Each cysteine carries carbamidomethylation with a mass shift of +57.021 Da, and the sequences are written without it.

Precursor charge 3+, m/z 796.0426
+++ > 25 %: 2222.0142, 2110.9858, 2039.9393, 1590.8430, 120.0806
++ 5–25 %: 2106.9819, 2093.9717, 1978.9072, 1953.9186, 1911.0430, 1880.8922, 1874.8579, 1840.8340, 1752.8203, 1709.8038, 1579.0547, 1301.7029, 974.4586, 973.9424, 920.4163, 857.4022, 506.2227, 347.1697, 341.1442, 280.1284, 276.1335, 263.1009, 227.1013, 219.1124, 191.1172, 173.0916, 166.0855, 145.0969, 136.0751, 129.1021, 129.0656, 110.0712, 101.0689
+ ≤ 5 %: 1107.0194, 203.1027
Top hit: GAFASLSELHCDKLHVDPENF (probable, 90%)
Monoisotopic mass: 2385.1059 Da; Matched intensity: 53%; Bond coverage: 7 of 20; Order taken from the database: G1-A2, S5-L6, S7-D17, P18-E19
Interpreted peaks:
101.0689 → a2+
110.0712 → H immonium
120.0806 → F immonium
129.0656 → b2+
166.0855 → y1+
191.1172 → int. AF-CO
219.1124 → int. AF
227.1013 → int. PE
263.1009 → y2-NH3+
276.1335 → b3+
280.1284 → y2+
341.1442 → int. PEN
347.1697 → b4+
506.2227 → y4+
920.4163 → y15++
1880.8922 → b17+
2039.9393 → y17+
2106.9819 → b19+
2110.9858 → y18+

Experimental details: Species: Mus musculus. There was no protease digestion in this experiment. Tandem mass spectra were obtained on Q Exactive.